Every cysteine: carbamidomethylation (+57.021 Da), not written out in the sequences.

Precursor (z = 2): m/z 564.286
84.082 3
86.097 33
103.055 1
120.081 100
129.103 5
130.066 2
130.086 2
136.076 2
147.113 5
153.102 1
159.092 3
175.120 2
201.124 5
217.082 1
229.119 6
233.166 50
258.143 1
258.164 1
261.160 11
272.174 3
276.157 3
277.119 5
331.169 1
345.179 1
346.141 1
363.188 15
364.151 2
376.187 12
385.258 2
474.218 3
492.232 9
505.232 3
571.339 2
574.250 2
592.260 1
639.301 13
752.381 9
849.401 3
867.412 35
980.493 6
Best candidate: FLDLFESEK
Estimated confidence: 99%
Runners-up: none close
Elemental formula: C53H78N10O17; Calculated monoisotopic mass: 1126.5546 Da; Explained intensity: 93%; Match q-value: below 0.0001; From protein: Early meiotic induction protein 1 (FUG_LOCUS258078, A0A2H3HSG7); Location: 53-61; Neutral mass: 1126.557 Da; Residues whose order the peaks leave open: none
Peaks accounted for: 84.082 = immonium K-NH3 | 86.097 = immonium L/I | 120.081 = immonium F | 129.103 = y1-H2O+ | 130.086 = y1-NH3+ | 147.113 = y1+ | 201.124 = internal LD-CO | 217.082 = internal ES | 229.119 = internal LD | 233.166 = a2+ | 258.143 = y2-H2O+ | 261.160 = b2+ | 276.157 = y2+ | 277.119 = internal FE | 345.179 = y3-H2O+ | 346.141 = internal FES-H2O | 363.188 = y3+ | 364.151 = internal FES | 376.187 = b3+ | 474.218 = y4-H2O+ | 492.232 = y4+ | 505.232 = internal DLFE | 639.301 = y5+ | 752.381 = y6+ | 849.401 = y7-H2O+ | 867.412 = y7+ | 980.493 = y8+

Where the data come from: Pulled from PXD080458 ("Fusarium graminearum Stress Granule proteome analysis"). Origin (species): Fusarium graminearum. Sample details: extract: stress granule-enriched fraction. Proteins were digested with trypsin. Analysis was carried out on Q Exactive.